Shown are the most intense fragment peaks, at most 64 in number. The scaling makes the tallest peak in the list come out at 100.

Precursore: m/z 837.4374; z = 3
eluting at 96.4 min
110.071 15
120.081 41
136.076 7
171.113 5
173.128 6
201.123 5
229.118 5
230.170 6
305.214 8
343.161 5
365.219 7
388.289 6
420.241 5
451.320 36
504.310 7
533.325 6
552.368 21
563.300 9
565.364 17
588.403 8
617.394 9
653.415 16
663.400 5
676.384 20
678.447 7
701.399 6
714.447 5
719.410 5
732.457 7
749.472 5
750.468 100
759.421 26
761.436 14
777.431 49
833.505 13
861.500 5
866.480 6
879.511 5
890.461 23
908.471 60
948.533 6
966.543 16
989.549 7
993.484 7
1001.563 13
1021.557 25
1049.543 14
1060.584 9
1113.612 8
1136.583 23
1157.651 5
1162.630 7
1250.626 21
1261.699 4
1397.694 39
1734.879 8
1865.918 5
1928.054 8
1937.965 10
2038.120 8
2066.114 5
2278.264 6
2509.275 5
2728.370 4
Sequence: (+304.21)-EELTMIDNFFSEPTTK(+304.21) - confident
Elemental formula: C100[13C]14H178N20[15N]4O36S
Monoisotopic mass: 2509.2907 Da
Explained intensity: 66%
Bond coverage: 14 of 15
Order not shown by the fragments: E1-E2
Interpreted peaks: y1 = 451.320, y2 = 552.368, y3 = 653.415, y4 = 750.468, y5 = 879.511, y6 = 966.543, y7 = 1113.612, b2 = 563.300, b3 = 676.384, b4 = 777.431, b5 = 908.471, b6 = 1021.557, b7 = 1136.583, b8 = 1250.626, b9 = 1397.694, y4-H2O = 732.457, y5-H2O = 861.500, y6-H2O = 948.533, b4-H2O = 759.421, b5-H2O = 890.461, internal-ID-CO = 201.123, internal-ID = 229.118, internal-IDN = 343.161, F immonium = 120.081, tag ion = 305.214

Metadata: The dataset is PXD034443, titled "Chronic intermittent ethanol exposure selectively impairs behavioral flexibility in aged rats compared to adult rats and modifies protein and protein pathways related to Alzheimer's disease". This sample is of Rattus norvegicus origin. Experimental condition: material: hippocampus; time: young adult (8 weeks old at start); tmt mix: ethanol gavage and water gavage rats; fraction: 24. Proteolytic enzyme: trypsin. The mass spectrometer used for acquisition was Q Exactive HF.